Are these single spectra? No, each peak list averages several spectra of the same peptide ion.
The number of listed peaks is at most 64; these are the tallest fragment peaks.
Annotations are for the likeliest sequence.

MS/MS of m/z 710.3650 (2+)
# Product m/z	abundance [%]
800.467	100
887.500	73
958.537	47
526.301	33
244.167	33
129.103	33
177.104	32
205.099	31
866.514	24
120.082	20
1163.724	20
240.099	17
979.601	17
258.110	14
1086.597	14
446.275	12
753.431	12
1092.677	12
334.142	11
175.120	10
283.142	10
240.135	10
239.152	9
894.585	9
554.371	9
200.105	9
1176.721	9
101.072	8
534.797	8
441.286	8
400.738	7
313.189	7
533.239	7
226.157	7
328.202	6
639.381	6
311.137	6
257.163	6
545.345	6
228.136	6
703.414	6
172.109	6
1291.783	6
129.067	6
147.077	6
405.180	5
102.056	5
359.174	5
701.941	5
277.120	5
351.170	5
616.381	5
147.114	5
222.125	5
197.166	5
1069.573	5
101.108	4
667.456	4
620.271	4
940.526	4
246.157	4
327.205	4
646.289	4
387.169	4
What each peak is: 101.072: Imm-Q, 102.056: Imm-E, 120.082: Imm-F, 172.109: internal-QA-CO, 175.120: y1, 177.104: a2, 200.105: internal-QA, 205.099: b2, 240.099: internal-EQ-H2O, 246.157: y2, 258.110: internal-EQ, 277.120: internal-FE, 334.142: b3, 387.169: internal-FEQ-H2O, 400.738: y8++, 405.180: internal-FEQ, 446.275: y4, 533.239: b5, 534.797: y11-H2O++, 545.345: y5, 616.381: y6, 620.271: b6, 703.414: y7, 800.467: y8, 887.500: y9, 940.526: y10-H2O, 958.537: y10, 1069.573: y11-NH3, 1086.597: y11
Candidate: GFEQASPSAVSLAR
Conf.: 99%
Calculated mass: 1418.7154 Da
Share of listed intensity explained: 58%
Bonds covered: 11 of 13
Stretches of unproven order: G1-F2, S11-L12

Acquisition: The sample comes from Escherichia coli. Fragmentation: HCD.